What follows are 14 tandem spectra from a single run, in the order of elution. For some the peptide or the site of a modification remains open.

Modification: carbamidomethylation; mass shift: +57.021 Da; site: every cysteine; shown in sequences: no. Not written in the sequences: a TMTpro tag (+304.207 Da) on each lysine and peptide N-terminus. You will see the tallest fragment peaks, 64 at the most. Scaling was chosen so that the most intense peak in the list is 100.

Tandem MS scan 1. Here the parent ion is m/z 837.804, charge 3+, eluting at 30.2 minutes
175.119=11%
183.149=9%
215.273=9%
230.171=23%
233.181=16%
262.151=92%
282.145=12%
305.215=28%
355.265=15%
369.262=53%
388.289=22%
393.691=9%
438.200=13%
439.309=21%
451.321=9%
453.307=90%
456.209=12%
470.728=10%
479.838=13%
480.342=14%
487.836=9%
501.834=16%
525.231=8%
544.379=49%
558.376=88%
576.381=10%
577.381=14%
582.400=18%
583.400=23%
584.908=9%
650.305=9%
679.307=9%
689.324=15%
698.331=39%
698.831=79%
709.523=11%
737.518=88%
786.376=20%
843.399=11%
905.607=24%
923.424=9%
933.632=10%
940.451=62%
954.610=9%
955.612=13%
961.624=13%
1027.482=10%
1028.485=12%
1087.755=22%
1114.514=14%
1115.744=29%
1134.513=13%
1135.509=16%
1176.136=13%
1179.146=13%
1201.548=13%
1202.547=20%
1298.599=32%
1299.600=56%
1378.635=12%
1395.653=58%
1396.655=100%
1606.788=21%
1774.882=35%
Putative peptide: KPAPLPPSSSPGPPSQDSR at M+1
Chance of being right: 99%
Source protein: MICAL-like protein 1 (MICALL1, Q8N3F8)
Peak labels: 175.119 [y1], 262.151 [y2], 689.324 [y6], 786.376 [y7], 393.691 [y7^2], 843.399 [y8], 940.451 [y9], 470.728 [y9^2], 1027.482 [y10], 1114.514 [y11], 1201.548 [y12], 1298.599 [y13], 1395.653 [y14], 698.331 [y14^2], 737.518 [b1], 369.262 [b1^2], 905.607 [b3], 453.307 [b3^2], 501.834 [b4^2], 1115.744 [b5], 558.376 [b5^2], 923.424 [y9-17], 1378.635 [y14-17], 709.523 [a1], 1087.755 [a5], 282.145 [PPS internal], 456.209 [PPSSS internal], 525.231 [PPSQD internal], 305.215 [tag ion], 698.831 [y14^2 iso1], 1028.485 [y10 iso1], 1202.547 [y12 iso1], 1299.600 [y13 iso1], 1396.655 [y14 iso1]

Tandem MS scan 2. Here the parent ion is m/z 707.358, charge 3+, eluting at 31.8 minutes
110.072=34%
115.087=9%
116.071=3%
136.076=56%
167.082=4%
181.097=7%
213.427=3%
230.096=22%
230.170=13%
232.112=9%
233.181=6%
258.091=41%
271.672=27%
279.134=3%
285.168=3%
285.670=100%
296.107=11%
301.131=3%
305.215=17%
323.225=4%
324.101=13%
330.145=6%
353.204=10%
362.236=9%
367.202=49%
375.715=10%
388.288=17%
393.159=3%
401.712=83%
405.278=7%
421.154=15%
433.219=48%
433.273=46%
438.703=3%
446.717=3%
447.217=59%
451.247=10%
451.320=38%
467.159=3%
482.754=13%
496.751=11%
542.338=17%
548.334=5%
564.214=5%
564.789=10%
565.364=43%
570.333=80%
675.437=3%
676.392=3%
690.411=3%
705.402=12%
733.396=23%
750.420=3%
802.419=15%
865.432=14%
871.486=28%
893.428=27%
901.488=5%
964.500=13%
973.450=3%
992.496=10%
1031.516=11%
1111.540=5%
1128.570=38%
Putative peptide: GAHYCVPCYE[+14.0157]NK
Chance of being right: 90%
Source protein: Four and a half LIM domains protein 3 (FHL3, Q13643)
Peak labels: 451.320 [y1], 565.364 [y2], 871.486 [y4], 1031.516 [y5], 1128.570 [y6], 564.789 [y6^2], 362.236 [b1], 433.273 [b2], 570.333 [b3], 285.670 [b3^2], 733.396 [b4], 367.202 [b4^2], 893.428 [b5], 447.217 [b5^2], 992.496 [b6], 496.751 [b6^2], 548.334 [y2-17], 690.411 [y3-18], 1111.540 [y6-17], 405.278 [a2], 542.338 [a3], 705.402 [a4], 865.432 [a5], 964.500 [a6], 230.096 [PC-28 internal], 258.091 [PC internal], 296.107 [YC-28 internal], 301.131 [HY internal], 324.101 [YC internal], 421.154 [PCY internal], 467.159 [CYE[+14.0157] internal], 564.214 [PCYE[+14.0157] internal], 110.072 [imm. H], 136.076 [imm. Y], 305.215 [tag ion]

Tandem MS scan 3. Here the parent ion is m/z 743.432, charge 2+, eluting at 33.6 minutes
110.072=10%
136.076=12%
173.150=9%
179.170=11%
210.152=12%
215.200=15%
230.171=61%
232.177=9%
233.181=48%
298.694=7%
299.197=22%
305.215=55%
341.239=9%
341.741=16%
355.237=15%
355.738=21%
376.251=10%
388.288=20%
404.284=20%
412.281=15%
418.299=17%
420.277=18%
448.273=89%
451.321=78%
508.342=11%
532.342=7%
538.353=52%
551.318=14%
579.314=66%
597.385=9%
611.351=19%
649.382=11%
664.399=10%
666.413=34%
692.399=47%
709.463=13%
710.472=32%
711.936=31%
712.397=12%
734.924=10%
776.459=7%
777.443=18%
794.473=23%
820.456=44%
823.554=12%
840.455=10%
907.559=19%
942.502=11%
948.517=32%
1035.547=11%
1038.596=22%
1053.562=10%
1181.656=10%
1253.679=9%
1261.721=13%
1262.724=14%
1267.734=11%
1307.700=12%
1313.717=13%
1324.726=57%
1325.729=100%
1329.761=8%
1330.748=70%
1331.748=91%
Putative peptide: E[+14.0157]MLQQSK
Chance of being right: 90%
Peak labels: 451.321 [y1], 538.353 [y2], 666.413 [y3], 794.473 [y4], 907.559 [y5], 1038.596 [y6], 448.273 [b1], 579.314 [b2], 692.399 [b3], 820.456 [b4], 948.517 [b5], 1035.547 [b6], 649.382 [y3-17], 776.459 [y4-18], 777.443 [y4-17], 420.277 [a1], 551.318 [a2], 664.399 [a3], 734.924 [precursor-17^2], 305.215 [tag ion]

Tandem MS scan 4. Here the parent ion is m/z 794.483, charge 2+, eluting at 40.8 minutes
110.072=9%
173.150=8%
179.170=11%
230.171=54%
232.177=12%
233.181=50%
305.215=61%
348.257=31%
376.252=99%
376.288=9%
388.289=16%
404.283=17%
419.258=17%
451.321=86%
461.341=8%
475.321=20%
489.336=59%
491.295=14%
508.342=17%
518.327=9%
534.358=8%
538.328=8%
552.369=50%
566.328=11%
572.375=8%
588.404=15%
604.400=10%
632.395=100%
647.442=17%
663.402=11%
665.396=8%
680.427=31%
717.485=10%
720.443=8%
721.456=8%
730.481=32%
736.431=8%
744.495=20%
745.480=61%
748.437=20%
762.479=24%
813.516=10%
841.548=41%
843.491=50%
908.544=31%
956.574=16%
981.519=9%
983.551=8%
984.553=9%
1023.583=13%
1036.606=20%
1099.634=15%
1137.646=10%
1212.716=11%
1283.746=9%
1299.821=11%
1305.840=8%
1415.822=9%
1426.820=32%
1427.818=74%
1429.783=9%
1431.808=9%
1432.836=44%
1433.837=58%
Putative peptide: ALE[+14.0157]IYQTK
Chance of being right: 90%
Source protein: Kinesin light chain 1 (KLC1, Q07866)
Peak labels: 451.321 [y1], 552.369 [y2], 680.427 [y3], 843.491 [y4], 956.574 [y5], 1099.634 [y6], 1212.716 [y7], 376.252 [b1], 489.336 [b2], 632.395 [b3], 745.480 [b4], 908.544 [b5], 1036.606 [b6], 1137.646 [b7], 534.358 [y2-18], 663.402 [y3-17], 348.257 [a1], 461.341 [a2], 604.400 [a3], 717.485 [a4], 305.215 [tag ion]

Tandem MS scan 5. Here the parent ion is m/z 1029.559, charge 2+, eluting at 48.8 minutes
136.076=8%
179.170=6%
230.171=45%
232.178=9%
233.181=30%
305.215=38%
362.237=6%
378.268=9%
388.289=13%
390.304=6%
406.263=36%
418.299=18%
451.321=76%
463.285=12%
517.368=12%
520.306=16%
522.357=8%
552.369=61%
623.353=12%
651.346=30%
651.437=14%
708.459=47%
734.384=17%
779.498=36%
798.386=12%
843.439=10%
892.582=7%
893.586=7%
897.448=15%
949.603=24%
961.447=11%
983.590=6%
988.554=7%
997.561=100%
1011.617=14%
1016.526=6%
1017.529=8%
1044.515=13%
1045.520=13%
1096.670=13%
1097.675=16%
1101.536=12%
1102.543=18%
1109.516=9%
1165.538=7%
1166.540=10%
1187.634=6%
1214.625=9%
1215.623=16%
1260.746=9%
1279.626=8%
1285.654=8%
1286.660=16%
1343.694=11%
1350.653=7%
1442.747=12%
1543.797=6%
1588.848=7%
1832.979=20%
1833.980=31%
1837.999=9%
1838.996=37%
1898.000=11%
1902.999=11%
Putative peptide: TGGMM[+15.9949]YFGLAGVTK at M+1
Chance of being right: 98%
Source protein: Disco-interacting protein 2 homolog B (DIP2B, Q9P265)
Peak labels: 451.321 [y1], 552.369 [y2], 651.437 [y3], 708.459 [y4], 779.498 [y5], 892.582 [y6], 949.603 [y7], 1096.670 [y8], 406.263 [b1], 463.285 [b2], 520.306 [b3], 651.346 [b4], 798.386 [b5], 961.447 [b6], 1165.538 [b8], 734.384 [b5-64], 897.448 [b6-64], 1044.515 [b7-64], 1101.536 [b8-64], 1214.625 [b9-64], 1285.654 [b10-64], 378.268 [a1], 623.353 [a4], 136.076 [imm. Y], 305.215 [tag ion], 893.586 [y6 iso1], 1045.520 [b7-64 iso1], 1097.675 [y8 iso1], 1102.543 [b8-64 iso1], 1166.540 [b8 iso1], 1215.623 [b9-64 iso1], 1286.660 [b10-64 iso1]

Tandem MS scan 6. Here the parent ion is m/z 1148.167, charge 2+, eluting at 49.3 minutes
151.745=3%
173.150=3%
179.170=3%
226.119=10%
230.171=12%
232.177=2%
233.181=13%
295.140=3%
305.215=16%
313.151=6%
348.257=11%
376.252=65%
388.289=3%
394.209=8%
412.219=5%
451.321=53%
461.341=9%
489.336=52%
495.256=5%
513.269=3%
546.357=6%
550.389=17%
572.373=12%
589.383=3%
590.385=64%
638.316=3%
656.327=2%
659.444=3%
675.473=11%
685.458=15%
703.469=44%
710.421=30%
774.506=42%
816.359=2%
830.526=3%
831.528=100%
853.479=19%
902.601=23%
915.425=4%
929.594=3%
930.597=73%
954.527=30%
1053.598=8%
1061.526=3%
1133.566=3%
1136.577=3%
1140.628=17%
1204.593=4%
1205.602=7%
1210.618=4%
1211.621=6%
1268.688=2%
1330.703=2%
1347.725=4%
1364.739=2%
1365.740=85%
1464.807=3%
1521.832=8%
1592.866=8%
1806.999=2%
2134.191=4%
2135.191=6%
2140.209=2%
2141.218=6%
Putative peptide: AITIAGVPQSVTE[+14.0157]CVK
Chance of being right: 90%
Source protein: Poly(rC)-binding protein 1 (PCBP1, Q15365)
Peak labels: 451.321 [y1], 550.389 [y2], 710.421 [y3], 853.479 [y4], 954.527 [y5], 1053.598 [y6], 1140.628 [y7], 1268.688 [y8], 1365.740 [y9], 1464.807 [y10], 1521.832 [y11], 1592.866 [y12], 1806.999 [y14], 376.252 [b1], 489.336 [b2], 590.385 [b3], 703.469 [b4], 774.506 [b5], 831.528 [b6], 930.597 [b7], 1347.725 [y9-18], 572.373 [b3-18], 685.458 [b4-18], 348.257 [a1], 461.341 [a2], 675.473 [a4], 902.601 [a7], 226.119 [PQ internal], 295.140 [PQS-18 internal], 313.151 [PQS internal], 412.219 [VPQS internal], 513.269 [PQSVT internal], 656.327 [PQSVTE[+14.0157] internal], 305.215 [tag ion]

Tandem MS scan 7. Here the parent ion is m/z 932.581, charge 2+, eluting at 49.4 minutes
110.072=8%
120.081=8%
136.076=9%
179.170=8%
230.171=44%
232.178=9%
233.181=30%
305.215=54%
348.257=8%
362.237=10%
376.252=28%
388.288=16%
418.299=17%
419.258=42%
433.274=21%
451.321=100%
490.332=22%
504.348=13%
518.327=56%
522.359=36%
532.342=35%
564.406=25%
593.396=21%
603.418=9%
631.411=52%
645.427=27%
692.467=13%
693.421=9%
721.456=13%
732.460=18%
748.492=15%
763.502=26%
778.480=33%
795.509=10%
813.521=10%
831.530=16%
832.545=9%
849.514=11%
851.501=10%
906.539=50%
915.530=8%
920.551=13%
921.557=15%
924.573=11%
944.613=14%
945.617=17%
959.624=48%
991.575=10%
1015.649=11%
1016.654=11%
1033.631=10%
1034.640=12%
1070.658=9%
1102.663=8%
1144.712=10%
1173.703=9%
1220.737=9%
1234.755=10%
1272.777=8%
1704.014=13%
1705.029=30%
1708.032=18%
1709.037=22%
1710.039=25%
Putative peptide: AGVISVLAQQAAK
Chance of being right: 99%
Source protein: Ragulator complex protein LAMTOR5 (LAMTOR5, O43504)
Peak labels: 451.321 [y1], 522.359 [y2], 593.396 [y3], 721.456 [y4], 849.514 [y5], 920.551 [y6], 1033.631 [y7], 376.252 [b1], 433.274 [b2], 532.342 [b3], 645.427 [b4], 732.460 [b5], 831.530 [b6], 944.613 [b7], 1015.649 [b8], 813.521 [b6-18], 348.257 [a1], 504.348 [a3], 305.215 [tag ion], 921.557 [y6 iso1], 945.617 [b7 iso1], 1016.654 [b8 iso1], 1034.640 [y7 iso1]

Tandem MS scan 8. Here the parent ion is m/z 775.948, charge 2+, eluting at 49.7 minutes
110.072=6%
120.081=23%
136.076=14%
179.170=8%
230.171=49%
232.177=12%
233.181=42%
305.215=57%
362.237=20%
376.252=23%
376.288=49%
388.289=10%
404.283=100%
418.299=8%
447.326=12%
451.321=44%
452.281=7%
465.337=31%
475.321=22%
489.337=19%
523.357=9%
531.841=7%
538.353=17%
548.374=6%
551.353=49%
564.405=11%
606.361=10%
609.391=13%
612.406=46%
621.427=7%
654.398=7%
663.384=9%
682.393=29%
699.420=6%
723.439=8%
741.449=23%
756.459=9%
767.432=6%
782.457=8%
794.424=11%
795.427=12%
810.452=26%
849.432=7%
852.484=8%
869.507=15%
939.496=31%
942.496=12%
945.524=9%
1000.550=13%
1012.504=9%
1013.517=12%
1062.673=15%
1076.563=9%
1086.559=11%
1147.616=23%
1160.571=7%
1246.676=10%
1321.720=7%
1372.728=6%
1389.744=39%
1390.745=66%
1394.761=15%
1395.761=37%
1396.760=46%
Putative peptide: no confident match

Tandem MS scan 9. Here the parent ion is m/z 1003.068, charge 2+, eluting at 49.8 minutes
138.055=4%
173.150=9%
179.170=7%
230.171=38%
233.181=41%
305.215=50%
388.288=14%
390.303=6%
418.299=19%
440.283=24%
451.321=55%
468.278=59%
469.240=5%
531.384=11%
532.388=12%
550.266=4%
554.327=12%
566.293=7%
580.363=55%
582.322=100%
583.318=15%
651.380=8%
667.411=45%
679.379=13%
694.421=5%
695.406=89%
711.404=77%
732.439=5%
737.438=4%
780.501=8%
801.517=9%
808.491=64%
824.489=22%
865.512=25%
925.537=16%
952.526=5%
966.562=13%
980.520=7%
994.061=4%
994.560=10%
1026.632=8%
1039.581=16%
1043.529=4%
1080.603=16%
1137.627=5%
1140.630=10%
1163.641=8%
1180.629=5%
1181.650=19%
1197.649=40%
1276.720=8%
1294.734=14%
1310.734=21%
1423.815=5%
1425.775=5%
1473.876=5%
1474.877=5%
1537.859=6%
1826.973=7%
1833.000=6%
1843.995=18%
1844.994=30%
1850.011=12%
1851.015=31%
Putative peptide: no reliable match

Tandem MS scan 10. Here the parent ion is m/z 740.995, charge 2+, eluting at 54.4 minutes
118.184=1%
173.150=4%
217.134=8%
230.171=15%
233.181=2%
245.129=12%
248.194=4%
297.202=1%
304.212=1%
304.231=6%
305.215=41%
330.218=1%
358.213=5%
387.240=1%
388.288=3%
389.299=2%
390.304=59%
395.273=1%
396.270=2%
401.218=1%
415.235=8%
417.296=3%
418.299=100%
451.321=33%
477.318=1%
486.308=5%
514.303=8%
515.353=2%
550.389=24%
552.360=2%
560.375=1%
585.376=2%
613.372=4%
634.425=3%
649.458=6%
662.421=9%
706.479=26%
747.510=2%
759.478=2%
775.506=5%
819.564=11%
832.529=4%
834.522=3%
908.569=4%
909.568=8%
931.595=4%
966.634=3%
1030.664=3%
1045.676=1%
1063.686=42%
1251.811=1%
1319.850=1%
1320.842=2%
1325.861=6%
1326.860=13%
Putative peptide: IPFIGVVK
Chance of being right: 99%
Source protein: Phosphofurin acidic cluster sorting protein 1 (PACS1, Q6VY07)
Peak labels: 451.321 [y1], 550.389 [y2], 649.458 [y3], 706.479 [y4], 819.564 [y5], 966.634 [y6], 1063.686 [y7], 418.299 [b1], 515.353 [b2], 662.421 [b3], 775.506 [b4], 832.529 [b5], 931.595 [b6], 1030.664 [b7], 390.304 [a1], 634.425 [a3], 747.510 [a4], 217.134 [PF-28 internal], 245.129 [PF internal], 358.213 [PFI internal], 415.235 [PFIG internal], 514.303 [PFIGV internal], 613.372 [PFIGVV internal], 305.215 [tag ion]

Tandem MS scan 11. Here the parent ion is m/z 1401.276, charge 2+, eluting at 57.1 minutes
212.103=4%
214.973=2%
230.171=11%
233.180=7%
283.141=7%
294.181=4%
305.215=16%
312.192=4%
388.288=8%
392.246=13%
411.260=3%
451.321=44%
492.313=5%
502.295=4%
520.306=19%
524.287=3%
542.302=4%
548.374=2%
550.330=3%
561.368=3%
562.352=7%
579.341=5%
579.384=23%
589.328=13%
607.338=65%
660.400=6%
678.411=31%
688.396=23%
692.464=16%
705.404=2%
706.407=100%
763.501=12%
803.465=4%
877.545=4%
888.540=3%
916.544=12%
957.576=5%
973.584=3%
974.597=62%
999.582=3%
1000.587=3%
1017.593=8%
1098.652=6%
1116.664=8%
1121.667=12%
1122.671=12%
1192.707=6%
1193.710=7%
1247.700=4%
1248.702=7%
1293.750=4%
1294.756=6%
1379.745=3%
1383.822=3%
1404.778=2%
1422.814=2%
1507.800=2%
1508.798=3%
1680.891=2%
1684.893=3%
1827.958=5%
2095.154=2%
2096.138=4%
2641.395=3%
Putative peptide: SQSVPLTVMMQ[+0.9840]TAFPNALQK at M+1
Chance of being right: 85%
Source protein: DNA-binding protein RFX7 (RFX7, Q2KHR2)
Peak labels: 451.321 [y1], 579.384 [y2], 692.464 [y3], 763.501 [y4], 877.545 [y5], 974.597 [y6], 1121.667 [y7], 1192.707 [y8], 1293.750 [y9], 392.246 [b1], 520.306 [b2], 607.338 [b3], 706.407 [b4], 803.465 [b5], 916.544 [b6], 1017.593 [b7], 1116.664 [b8], 1247.700 [b9], 561.368 [y2-18], 562.352 [y2-17], 957.576 [y6-17], 1404.778 [y10-18], 502.295 [b2-18], 589.328 [b3-18], 688.396 [b4-18], 999.582 [b7-18], 1098.652 [b8-18], 492.313 [a2], 579.341 [a3], 678.411 [a4], 212.103 [PN internal], 283.141 [PNA internal], 294.181 [PLT-18 internal], 312.192 [PLT internal], 411.260 [VPLT internal], 524.287 [PNALQ internal], 542.302 [PLTVM internal], 305.215 [tag ion], 1000.587 [b7-18 iso1], 1122.671 [y7 iso1], 1193.710 [y8 iso1], 1248.702 [b9 iso1], 1294.756 [y9 iso1]

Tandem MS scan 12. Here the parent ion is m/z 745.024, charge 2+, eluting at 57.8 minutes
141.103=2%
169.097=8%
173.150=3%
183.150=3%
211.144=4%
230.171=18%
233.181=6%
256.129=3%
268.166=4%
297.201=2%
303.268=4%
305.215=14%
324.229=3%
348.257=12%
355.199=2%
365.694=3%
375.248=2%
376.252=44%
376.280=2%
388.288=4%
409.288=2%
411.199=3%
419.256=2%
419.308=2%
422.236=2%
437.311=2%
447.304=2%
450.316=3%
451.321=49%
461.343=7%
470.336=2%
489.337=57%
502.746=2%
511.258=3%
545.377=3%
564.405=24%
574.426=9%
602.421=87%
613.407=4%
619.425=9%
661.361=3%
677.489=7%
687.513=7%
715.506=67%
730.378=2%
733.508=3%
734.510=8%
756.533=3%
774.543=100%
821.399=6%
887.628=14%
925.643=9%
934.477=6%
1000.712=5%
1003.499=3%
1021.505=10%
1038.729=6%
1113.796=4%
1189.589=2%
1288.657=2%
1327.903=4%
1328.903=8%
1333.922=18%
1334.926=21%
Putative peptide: ALLLPLLK
Chance of being right: 99%
Source protein: Translation initiation factor eIF2B subunit epsilon (EIF2B5, Q13144)
Peak labels: 451.321 [y1], 564.405 [y2], 677.489 [y3], 774.543 [y4], 887.628 [y5], 1000.712 [y6], 1113.796 [y7], 376.252 [b1], 489.337 [b2], 602.421 [b3], 715.506 [b4], 925.643 [b6], 1038.729 [b7], 756.533 [y4-18], 348.257 [a1], 461.343 [a2], 574.426 [a3], 687.513 [a4], 183.150 [LP-28 internal], 211.144 [LP internal], 324.229 [LLP internal], 437.311 [LLLP internal], 305.215 [tag ion]

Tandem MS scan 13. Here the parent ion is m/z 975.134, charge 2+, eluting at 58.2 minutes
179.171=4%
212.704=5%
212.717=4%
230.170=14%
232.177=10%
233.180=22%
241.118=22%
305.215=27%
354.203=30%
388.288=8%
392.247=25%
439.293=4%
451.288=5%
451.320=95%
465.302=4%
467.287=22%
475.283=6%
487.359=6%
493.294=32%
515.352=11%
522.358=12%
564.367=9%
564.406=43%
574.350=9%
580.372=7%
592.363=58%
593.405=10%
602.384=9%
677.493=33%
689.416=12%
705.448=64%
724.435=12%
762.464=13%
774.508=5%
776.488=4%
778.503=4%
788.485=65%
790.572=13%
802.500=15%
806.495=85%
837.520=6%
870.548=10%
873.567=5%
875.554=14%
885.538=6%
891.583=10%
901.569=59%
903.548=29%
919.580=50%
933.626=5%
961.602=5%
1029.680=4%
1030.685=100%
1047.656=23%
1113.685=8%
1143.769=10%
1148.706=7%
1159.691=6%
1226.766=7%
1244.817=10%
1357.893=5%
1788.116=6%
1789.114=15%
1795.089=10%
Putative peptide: STVLTIPE[+14.0157]IIIK
Chance of being right: 90%
Source protein: Coagulation factor XIII A chain (F13A1, P00488)
Peak labels: 451.320 [y1], 564.406 [y2], 677.493 [y3], 790.572 [y4], 933.626 [y5], 1030.685 [y6], 1143.769 [y7], 1244.817 [y8], 1357.893 [y9], 392.247 [b1], 493.294 [b2], 592.363 [b3], 705.448 [b4], 806.495 [b5], 919.580 [b6], 1159.691 [b8], 475.283 [b2-18], 574.350 [b3-18], 788.485 [b5-18], 901.569 [b6-18], 465.302 [a2], 564.367 [a3], 778.503 [a5], 891.583 [a6], 241.118 [PE[+14.0157] internal], 354.203 [IPE[+14.0157] internal], 467.287 [IPE[+14.0157]I internal], 580.372 [PE[+14.0157]III internal], 305.215 [tag ion]

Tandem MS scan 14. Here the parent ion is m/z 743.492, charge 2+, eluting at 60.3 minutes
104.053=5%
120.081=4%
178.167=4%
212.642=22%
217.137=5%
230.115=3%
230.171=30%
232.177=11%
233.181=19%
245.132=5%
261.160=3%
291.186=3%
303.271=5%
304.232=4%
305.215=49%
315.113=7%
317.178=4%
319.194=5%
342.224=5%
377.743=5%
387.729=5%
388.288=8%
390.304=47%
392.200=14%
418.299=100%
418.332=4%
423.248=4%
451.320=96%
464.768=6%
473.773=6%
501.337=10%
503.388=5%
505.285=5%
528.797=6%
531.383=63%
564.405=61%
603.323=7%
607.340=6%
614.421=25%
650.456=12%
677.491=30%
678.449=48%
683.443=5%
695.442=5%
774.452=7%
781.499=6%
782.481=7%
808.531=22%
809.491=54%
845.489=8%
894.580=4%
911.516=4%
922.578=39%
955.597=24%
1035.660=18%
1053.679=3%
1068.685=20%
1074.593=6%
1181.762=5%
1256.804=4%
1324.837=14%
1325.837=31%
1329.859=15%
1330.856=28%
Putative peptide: ILFMLLK
Chance of being right: 99%
Peak labels: 451.320 [y1], 564.405 [y2], 677.491 [y3], 808.531 [y4], 955.597 [y5], 1068.685 [y6], 418.299 [b1], 531.383 [b2], 678.449 [b3], 809.491 [b4], 922.578 [b5], 1035.660 [b6], 390.304 [a1], 503.388 [a2], 650.456 [a3], 781.499 [a4], 894.580 [a5], 217.137 [ML-28 internal], 245.132 [ML internal], 261.160 [LF internal], 392.200 [LFM internal], 505.285 [LFML internal], 104.053 [imm. M], 120.081 [imm. F], 305.215 [tag ion]

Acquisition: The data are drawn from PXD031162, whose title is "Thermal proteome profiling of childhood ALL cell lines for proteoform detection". Organism: Homo sapiens. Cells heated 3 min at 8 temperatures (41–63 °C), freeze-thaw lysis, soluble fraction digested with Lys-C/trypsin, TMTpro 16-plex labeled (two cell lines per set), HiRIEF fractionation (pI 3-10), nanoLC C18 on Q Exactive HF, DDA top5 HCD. The sample: material: cells; health: childhood B cell precursor acute lymphoblastic leukemia; extract: soluble protein after heat treatment; fraction: 56. For digestion, trypsin was used. The mass spectrometer used was Q Exactive HF, with HCD as the fragmentation method.